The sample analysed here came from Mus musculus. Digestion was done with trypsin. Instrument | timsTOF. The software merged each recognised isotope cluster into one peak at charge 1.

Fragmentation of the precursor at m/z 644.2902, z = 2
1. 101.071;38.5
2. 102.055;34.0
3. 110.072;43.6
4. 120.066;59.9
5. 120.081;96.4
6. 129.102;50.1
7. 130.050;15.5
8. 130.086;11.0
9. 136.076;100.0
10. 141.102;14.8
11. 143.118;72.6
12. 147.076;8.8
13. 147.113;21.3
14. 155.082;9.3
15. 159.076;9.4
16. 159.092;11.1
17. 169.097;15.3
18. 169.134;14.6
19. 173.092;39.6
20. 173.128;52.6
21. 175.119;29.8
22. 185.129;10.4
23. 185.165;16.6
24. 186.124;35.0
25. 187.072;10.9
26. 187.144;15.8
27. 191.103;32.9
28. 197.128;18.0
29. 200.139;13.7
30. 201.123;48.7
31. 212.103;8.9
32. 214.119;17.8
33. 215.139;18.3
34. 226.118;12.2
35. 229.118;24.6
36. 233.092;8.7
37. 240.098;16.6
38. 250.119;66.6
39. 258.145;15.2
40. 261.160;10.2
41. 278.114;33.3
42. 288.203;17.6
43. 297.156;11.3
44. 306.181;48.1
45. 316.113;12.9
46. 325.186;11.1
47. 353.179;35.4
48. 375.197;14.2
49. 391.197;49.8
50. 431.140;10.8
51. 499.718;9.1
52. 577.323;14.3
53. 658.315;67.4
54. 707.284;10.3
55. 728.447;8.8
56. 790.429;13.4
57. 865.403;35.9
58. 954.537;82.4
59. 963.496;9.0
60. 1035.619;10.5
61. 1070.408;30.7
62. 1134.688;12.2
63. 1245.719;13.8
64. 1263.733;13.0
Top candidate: NYLYDGEEIAT
Assignment confidence: low, 55%
Lower-ranked matches: other (low, 45%)
Ions assigned: y1 at 120.07, y2 at 191.10, b2 at 278.11, b3 at 391.20, y1-18 at 102.06, y2-18 at 173.09, a2 at 250.12, internal GEE at 316.11, internal DGEE at 431.14, immonium Y at 136.08